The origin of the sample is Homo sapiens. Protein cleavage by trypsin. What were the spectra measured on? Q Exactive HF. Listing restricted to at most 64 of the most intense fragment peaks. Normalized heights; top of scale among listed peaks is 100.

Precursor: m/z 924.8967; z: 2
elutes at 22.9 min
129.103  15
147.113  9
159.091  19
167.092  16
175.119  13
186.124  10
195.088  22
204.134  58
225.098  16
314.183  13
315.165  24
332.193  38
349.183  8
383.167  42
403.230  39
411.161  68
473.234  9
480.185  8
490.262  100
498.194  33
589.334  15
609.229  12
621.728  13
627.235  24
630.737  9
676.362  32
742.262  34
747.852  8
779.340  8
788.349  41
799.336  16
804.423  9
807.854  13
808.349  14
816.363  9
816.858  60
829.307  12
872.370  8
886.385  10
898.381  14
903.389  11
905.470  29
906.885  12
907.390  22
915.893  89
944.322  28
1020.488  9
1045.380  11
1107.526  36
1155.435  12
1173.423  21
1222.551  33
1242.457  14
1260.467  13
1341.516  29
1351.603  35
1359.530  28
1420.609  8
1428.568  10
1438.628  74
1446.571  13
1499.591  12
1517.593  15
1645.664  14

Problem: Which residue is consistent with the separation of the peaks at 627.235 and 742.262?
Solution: The spacing of 115.027 matches aspartate (D), whose residue mass is 115.027.

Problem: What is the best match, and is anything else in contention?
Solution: SEGHSEDSDTQSVSAQGK
Match probability: 99%

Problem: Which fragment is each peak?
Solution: y1 147.11, y2 204.13, y3 332.19, y4 403.23, y5 490.26, y6 589.33, y7 676.36, y8 804.42, y9 905.47, y10 1020.49, y11 1107.53, y12 1222.55, y13 1351.60, y14 1438.63, y15++ 788.35, y16++ 816.86, b4 411.16, b5 498.19, b6 627.24, b7 742.26, b8 829.31, b9 944.32, b10 1045.38, b11 1173.42, b12 1260.47, b12++ 630.74, b13 1359.53, b14 1446.57, b15 1517.59, b16 1645.66, y1-H2O 129.10, y2-H2O 186.12, y3-H2O 314.18, y3-NH3 315.17, y5-NH3 473.23, y14-H2O 1420.61, y15-H2O++ 779.34, y16-H2O++ 807.85, y16-NH3++ 808.35, y17-H2O++ 872.37, b5-H2O 480.19, b6-H2O 609.23, b12-H2O 1242.46, b12-H2O++ 621.73, b13-H2O 1341.52, b14-H2O 1428.57, b15-H2O 1499.59, a4 383.17, prec-H2O++ 915.89, GH-CO internal 167.09, GH internal 195.09, HS internal 225.10

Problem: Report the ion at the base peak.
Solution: The ion y5 gives the peak at m/z 490.262; it corresponds to the last 5 residues (SAQGK), charge 1+.

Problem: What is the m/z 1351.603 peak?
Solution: The peak at m/z 1351.603 is y13: the last 13 residues (EDSDTQSVSAQGK), charge 1+.